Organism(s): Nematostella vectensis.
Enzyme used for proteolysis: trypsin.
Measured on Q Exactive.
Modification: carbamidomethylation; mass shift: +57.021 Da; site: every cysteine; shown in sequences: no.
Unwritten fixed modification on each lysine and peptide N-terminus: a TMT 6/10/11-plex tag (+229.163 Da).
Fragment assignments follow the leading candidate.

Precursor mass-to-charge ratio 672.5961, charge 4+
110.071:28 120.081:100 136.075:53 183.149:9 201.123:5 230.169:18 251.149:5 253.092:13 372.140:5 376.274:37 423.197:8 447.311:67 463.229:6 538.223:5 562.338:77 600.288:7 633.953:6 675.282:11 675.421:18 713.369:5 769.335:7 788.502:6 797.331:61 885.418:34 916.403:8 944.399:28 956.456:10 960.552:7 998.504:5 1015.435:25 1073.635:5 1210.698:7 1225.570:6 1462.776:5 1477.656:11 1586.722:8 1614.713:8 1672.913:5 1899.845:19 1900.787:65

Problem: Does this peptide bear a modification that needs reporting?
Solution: No, none to report.

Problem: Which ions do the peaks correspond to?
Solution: y1 +K (376.274) | y2 +A (447.311) | y3 +D (562.338) | y4 +L (675.421) | y5 +L (788.502) | y7 +GD (960.552) | y8 +L (1073.635) | y9 +H (1210.698) | y11 +HD (1462.776) | y13 +PI (1672.913) | b4 (797.331) | b5 +F (944.399) | b6 +A (1015.435) | b8 +PI (1225.570) | b10 +HD (1477.656) | b11 +H (1614.713) | b14 +LGD (1899.845) | b14+++ (633.953) | a4 (769.335) | a5 (916.403) | a11 (1586.722) | int. IH (251.149) | int. HD (253.092) | int. DHLG (423.197) | int. PIHD (463.229) | int. PIHDH (600.288) | int. PIHDHL (713.369) | imm H (110.071) | imm F (120.081) | imm Y (136.075) | tag ion (230.169)

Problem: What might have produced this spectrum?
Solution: ECDYFAPIHDHLGDLLDAK (confidence 0.99)